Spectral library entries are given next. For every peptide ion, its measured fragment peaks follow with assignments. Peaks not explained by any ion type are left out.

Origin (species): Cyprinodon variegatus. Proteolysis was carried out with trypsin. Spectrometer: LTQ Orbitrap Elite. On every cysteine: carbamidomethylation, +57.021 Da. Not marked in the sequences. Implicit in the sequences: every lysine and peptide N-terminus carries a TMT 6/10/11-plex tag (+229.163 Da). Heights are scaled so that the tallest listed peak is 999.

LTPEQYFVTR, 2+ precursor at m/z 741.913
101.071[65] = immonium Q;120.081[571] = immonium F;136.076[173] = immonium Y;175.119[229] = y1;230.170[999] = intact tag;
259.140[71] = y2-NH3;315.259[185] = a1;343.254[242] = b1;355.161[189] = int(PEQ);444.302[173] = b2;
670.397[162] = b4;685.364[61] = y5;798.455[254] = b5;813.424[64] = y6;961.516[68] = b6;
1039.517[235] = y8;1140.566[91] = y9;1482.813[157] = precursor
Conf.: 99%

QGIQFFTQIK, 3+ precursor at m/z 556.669
101.071[198] = immonium Q;120.081[999] = immonium F;230.170[502] = intact tag;358.229[117] = b1;376.276[491] = y1;
415.250[469] = b2;489.360[297] = y2;500.339[243] = a3;528.334[511] = b3;600.390[104] = y3-NH3;
617.417[190] = y3;628.397[133] = a4;656.392[653] = b4;718.463[220] = y4;775.461[110] = a5;
803.460[182] = b5
Conf.: 99%

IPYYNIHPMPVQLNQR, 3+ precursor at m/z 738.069
110.071[923] = immonium H;136.076[326] = immonium Y;175.119[86] = y1;201.105[179] = int(PM-CO);229.101[111] = int(PM);
230.170[646] = intact tag;233.129[170] = int(PY-CO);235.120[88] = int(HP);261.124[105] = int(PY);278.115[83] = int(YN);
315.259[406] = a1;325.187[344] = int(PVQ);343.255[633] = b1;424.188[123] = int(PYY);530.306[92] = y4;
538.229[156] = int(PYYN);575.376[79] = a3;603.370[586] = b3;658.361[95] = y5;766.434[331] = b4;
852.479[218] = a5;854.483[611] = y7;880.477[947] = b5;965.572[89] = a6;985.520[111] = y8;
993.557[193] = b6;1082.577[999] = y9;1219.631[98] = y10
Conf.: 99%

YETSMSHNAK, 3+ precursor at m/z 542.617
104.053[135] = immonium M;110.071[999] = immonium H;136.076[62] = immonium Y;230.171[563] = intact tag;376.276[216] = y1;
393.232[117] = b1;447.313[420] = y2;522.276[251] = b2;544.331[71] = y3-NH3;561.356[602] = y3;
595.332[73] = a3;623.325[229] = b3;682.359[177] = a4;692.345[108] = b4-H2O;710.355[606] = b4;
813.401[78] = a5;841.395[281] = b5;900.430[148] = a6;910.416[180] = b6-H2O;928.428[270] = b6
Conf.: 99%

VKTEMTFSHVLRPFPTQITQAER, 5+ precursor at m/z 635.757
101.070[120] = immonium Q;110.071[443] = immonium H;120.081[201] = immonium F;175.119[288] = y1;230.170[345] = intact tag;
503.257[190] = y4;604.305[603] = y5;711.409[130] = b14³⁺;717.389[256] = y6;845.449[113] = y7;
916.585[398] = b4;1019.636[112] = a5;1047.625[410] = b5;1120.678[121] = a6;1148.677[725] = b6;
1267.751[152] = a7;1295.743[448] = b7;1364.771[295] = b8-H2O;1382.774[539] = b8;1519.836[275] = b9;
1871.054[120] = b12-NH3;2104.211[999] = a14;2132.208[110] = b14
Conf.: 99%